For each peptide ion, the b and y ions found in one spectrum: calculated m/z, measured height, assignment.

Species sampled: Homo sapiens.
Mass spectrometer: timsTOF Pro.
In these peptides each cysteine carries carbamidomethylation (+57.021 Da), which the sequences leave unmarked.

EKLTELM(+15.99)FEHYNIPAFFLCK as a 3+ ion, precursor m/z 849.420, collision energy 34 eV
moz 1145.058 I 46 label y18 2+;
moz 1120.558 I 21 label b18 2+;
moz 1109.581 I 28 label y9;
moz 1088.516 I 62 label y17 2+;
moz 1037.992 I 100 label y16 2+;
moz 1008.507 I 9 label b8;
moz 973.471 I 97 label y15 2+;
moz 882.454 I 72 label y7;
moz 881.429 I 10 label b14 2+;
moz 843.411 I 54 label y13 2+;
moz 832.903 I 69 label b13 2+;
moz 776.361 I 39 label b12 2+;
moz 769.877 I 53 label y12 2+;
moz 719.340 I 53 label b11 2+;
moz 714.364 I 53 label y5;
moz 601.319 I 49 label b5;
moz 567.296 I 13 label y4;
moz 472.277 I 33 label b4;
moz 441.731 I 88 label y7 2+;
moz 420.228 I 24 label y3;
moz 371.229 I 38 label b3;
moz 307.143 I 49 label y2;
moz 258.145 I 69 label b2

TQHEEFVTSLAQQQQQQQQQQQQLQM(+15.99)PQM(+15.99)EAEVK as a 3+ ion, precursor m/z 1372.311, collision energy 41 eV
moz 1511.224 I 13 label b25 2+;
moz 1447.195 I 12 label b24 2+;
moz 1372.640 I 100 label y22 2+;
moz 1243.595 I 4 label b11;
moz 1198.565 I 24 label b20 2+;
moz 1172.558 I 7 label b10;
moz 1094.486 I 4 label y9;
moz 972.442 I 8 label b8;
moz 947.450 I 13 label y8;
moz 871.394 I 15 label b7;
moz 367.172 I 7 label b3

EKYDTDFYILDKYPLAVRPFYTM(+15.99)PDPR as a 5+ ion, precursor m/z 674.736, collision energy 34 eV
moz 1403.637 I 9 label b11;
moz 1175.526 I 5 label b9;
moz 1062.442 I 12 label b8;
moz 988.488 I 12 label b16 2+;
moz 984.014 I 8 label y16 2+;
moz 919.967 I 16 label y15 2+;
moz 899.378 I 8 label b7;
moz 896.427 I 2 label b14 2+;
moz 847.901 I 3 label b13 2+;
moz 838.435 I 3 label y14 2+;
moz 789.909 I 16 label y13 2+;
moz 752.310 I 27 label b6;
moz 733.366 I 8 label y12 2+;
moz 732.334 I 7 label y6;
moz 702.322 I 7 label b11 2+;
moz 648.314 I 9 label y10 2+;
moz 637.283 I 11 label b5;
moz 631.287 I 15 label y5;
moz 570.263 I 12 label y9 2+;
moz 536.235 I 27 label b4;
moz 531.724 I 21 label b8 2+;
moz 484.251 I 52 label y4;
moz 450.193 I 12 label b7 2+;
moz 421.208 I 14 label b3;
moz 387.199 I 14 label y3;
moz 272.172 I 100 label y2;
moz 242.629 I 24 label y4 2+